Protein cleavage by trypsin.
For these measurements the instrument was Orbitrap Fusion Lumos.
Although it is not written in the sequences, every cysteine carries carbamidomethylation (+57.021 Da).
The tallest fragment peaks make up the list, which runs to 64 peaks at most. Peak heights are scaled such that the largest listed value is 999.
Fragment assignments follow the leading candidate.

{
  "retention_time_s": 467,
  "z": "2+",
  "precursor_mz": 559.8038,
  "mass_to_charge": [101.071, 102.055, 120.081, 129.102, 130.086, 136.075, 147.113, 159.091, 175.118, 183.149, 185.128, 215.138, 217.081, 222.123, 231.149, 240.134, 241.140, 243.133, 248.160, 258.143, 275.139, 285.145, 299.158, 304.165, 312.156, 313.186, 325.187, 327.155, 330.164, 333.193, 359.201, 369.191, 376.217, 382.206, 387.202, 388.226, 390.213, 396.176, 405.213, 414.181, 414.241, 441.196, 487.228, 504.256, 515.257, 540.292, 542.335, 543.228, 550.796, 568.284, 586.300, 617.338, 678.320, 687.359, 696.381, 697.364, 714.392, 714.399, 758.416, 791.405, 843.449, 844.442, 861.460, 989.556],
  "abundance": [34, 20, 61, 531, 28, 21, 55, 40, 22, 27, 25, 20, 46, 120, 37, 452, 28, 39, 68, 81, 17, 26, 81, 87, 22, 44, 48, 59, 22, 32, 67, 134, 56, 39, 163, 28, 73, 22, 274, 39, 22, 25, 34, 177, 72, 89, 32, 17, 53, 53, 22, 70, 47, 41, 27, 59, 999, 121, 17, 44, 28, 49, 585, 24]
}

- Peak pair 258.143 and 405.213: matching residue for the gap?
  The spacing comes out at 147.070. That corresponds to phenylalanine (F), residue mass 147.068.

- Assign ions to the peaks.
  147.113	y1
333.193	y2
390.213	y3
504.256	y4
617.338	y5
714.392	y6
861.460	y7
989.556	y8
258.143	b2
405.213	b3
129.102	y1-H2O
130.086	y1-NH3
487.228	y4-NH3
697.364	y6-NH3
844.442	y7-NH3
240.134	b2-H2O
387.202	b3-H2O
102.055	a1
550.796	p-H2O^2
325.187	internal-PIN
382.206	internal-PING
568.284	internal-PINGW
120.081	imm F
159.091	imm W

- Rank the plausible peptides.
  EKFPINGWK
Confidence: high, 99%

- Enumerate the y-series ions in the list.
  y1, y2, y3, y4, y5, y6, y7 and y8.

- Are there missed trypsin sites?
  1, C-terminal to K2.